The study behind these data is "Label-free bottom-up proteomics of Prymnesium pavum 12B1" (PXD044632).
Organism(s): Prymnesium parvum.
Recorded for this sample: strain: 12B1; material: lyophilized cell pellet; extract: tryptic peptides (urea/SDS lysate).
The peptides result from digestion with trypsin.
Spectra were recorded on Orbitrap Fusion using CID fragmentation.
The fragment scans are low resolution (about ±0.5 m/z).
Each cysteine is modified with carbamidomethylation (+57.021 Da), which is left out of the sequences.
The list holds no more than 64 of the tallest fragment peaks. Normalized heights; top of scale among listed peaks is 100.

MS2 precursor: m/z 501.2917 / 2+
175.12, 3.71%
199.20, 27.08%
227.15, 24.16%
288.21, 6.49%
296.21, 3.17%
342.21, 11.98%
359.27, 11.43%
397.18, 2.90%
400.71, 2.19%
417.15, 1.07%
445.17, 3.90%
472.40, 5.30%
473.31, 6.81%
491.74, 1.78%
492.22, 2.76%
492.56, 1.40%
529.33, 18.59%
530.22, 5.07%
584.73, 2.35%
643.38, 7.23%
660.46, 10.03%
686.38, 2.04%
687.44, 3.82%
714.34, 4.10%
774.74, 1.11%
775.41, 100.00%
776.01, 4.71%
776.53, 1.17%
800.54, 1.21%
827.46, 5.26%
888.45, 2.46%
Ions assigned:
175.12 → y1+ +R
288.21 → y2+ +I
359.27 → y3+ +A
472.40 → y4+ +L
529.33 → y5+ +G
660.46 → y6+ +M
775.41 → y7+ +D
888.45 → y8+ +I
227.15 → b2+ +LI
342.21 → b3+ +D
473.31 → b4+ +M
714.34 → b7+ +GLA
827.46 → b8+ +I
199.20 → a2+
686.38 → a7+
492.22 → prec-H2O++
Putative IDs: {"LIDMGLAIR": "99%"}
Mods: none; Precursor error: -5.1 ppm; Share of listed intensity explained: 85%; Protein: cGMP-dependent protein kinase (AB1Y20_020340, A0AB34JUU7)